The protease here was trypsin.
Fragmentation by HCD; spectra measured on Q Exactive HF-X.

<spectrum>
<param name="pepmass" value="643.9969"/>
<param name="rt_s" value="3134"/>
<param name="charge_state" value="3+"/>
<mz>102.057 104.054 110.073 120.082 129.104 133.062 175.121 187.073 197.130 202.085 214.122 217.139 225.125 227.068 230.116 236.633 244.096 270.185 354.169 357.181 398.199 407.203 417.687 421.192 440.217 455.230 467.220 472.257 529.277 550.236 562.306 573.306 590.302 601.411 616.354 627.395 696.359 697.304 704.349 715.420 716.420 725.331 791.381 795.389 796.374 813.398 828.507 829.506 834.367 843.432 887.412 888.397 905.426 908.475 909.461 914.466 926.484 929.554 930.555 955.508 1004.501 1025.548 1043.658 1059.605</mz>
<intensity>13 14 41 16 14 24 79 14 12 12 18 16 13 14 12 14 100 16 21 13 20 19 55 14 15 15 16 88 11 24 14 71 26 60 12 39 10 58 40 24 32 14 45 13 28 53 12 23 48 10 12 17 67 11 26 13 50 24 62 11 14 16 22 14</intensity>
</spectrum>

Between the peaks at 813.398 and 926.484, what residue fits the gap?
The gap amounts to 113.086; the matching residue is leucine or isoleucine (L/I) at residue mass 113.084.

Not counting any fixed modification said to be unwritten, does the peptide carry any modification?
Nope.

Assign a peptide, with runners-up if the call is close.
QFSHLEAIVNSMTPAER
Confidence in the match: 0.99
Alternatives: none found

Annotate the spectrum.
175.121 → y1
472.257 → y4
236.633 → y4^2
573.306 → y5
704.349 → y6
791.381 → y7
905.426 → y8
1004.501 → y9
813.398 → b7
407.203 → b7^2
926.484 → b8
1025.548 → b9
455.230 → y4-NH3
887.412 → y8-H2O
888.397 → y8-NH3
725.331 → b6-NH3
795.389 → b7-H2O
796.374 → b7-NH3
398.199 → b7-H2O^2
908.475 → b8-H2O
909.461 → b8-NH3
202.085 → int NS
214.122 → int VN
102.057 → imm. E
104.054 → imm. M
110.073 → imm. H
120.082 → imm. F